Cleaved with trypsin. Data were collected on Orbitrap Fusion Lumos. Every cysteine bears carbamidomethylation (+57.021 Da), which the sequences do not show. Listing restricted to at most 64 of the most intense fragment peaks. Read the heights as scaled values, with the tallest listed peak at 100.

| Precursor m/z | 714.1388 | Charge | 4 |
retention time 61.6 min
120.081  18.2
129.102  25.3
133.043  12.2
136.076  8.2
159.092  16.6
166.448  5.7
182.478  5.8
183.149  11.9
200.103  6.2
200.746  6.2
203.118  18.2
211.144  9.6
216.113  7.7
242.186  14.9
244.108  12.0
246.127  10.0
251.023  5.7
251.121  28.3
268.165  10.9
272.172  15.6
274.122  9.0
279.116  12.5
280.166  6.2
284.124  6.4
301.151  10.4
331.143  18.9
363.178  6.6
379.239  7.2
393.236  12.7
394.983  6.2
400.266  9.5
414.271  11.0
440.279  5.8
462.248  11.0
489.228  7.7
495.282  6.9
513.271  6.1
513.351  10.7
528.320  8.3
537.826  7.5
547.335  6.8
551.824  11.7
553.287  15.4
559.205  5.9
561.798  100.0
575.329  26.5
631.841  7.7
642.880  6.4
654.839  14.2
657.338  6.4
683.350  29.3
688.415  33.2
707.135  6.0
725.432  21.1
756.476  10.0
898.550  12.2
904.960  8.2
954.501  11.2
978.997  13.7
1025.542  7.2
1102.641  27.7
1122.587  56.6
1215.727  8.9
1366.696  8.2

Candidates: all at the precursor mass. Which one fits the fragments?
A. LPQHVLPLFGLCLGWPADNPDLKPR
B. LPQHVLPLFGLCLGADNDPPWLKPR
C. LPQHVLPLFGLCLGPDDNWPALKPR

Final answer: A, LPQHVLPLFGLCLGWPADNPDLKPR.

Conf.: very high
Labelled peaks:
120.081: imm. F
133.043: imm. C(cam)
159.092: imm. W
183.149: a2
211.144: b2
216.113: internal GW-CO
242.186: internal LK
244.108: internal GW
246.127: internal LC-CO
272.172: y2
274.122: internal LC
284.124: internal PAD
331.143: internal GLC
363.178: internal PQH
393.236: b7^2+
400.266: y3
462.248: internal PQHV
513.271: y9^2+
513.351: y4
528.320: internal PLFGL
547.335: a5
551.824: b10^2+
553.287: y10-NH3^2+
561.798: y10^2+
575.329: b5
654.839: y11^2+
683.350: y12^2+
688.415: b6
725.432: y6
898.550: b8
904.960: y16^2+
954.501: y8
1025.542: y9
1102.641: b10
1122.587: y10
1215.727: b11